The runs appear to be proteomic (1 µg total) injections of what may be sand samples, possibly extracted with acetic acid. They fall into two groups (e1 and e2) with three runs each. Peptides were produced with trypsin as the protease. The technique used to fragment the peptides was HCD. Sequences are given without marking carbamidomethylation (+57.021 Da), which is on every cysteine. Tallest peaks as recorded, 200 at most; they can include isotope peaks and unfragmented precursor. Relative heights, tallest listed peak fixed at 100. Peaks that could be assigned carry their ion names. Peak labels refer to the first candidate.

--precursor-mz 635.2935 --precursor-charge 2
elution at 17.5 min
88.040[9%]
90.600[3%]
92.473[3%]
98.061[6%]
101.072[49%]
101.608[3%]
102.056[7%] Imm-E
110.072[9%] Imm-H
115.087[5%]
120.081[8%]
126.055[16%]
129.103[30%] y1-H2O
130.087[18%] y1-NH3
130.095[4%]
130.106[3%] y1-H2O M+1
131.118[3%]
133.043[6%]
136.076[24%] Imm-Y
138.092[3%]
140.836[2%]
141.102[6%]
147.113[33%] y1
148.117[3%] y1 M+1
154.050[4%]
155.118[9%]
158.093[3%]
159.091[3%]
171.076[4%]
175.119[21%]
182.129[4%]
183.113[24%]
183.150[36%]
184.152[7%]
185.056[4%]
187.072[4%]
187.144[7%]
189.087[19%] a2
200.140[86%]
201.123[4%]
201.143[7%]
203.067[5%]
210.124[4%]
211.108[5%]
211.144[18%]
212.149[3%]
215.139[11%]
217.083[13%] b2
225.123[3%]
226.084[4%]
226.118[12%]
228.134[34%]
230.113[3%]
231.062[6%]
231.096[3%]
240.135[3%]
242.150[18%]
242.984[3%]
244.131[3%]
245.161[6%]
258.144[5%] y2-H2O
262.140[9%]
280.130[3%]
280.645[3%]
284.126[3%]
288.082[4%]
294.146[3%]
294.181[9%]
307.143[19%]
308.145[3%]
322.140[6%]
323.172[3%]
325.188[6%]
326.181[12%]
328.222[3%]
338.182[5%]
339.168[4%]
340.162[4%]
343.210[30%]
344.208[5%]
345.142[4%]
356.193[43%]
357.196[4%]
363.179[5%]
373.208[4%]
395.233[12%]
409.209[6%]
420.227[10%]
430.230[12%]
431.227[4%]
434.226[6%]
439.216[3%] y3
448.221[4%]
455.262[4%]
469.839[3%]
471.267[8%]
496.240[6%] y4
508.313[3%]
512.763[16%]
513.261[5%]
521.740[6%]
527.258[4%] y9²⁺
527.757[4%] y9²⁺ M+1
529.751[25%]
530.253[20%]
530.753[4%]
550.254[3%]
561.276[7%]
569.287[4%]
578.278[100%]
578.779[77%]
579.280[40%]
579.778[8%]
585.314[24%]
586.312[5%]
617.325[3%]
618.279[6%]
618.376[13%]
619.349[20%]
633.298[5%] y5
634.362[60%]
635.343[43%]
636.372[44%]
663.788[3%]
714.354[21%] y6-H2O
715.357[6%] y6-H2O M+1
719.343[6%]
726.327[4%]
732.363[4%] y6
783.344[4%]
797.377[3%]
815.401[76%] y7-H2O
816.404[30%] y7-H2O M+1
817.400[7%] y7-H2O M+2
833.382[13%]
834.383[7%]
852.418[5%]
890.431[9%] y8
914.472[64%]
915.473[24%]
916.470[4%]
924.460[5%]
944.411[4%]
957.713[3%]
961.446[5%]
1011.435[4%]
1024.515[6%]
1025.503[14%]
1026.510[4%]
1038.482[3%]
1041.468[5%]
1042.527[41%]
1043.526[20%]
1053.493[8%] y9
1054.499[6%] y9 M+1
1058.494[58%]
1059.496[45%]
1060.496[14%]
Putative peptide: SEYGTVHGYEK - 99%
Mass error: +4.0 ppm
Share of listed intensity explained: 17%
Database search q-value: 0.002
Neutral mass: 1268.572 Da
Termini: one end was not made by the enzyme
Order not fixed by the main ion series: S1-E2, G4-T5, Y9-E10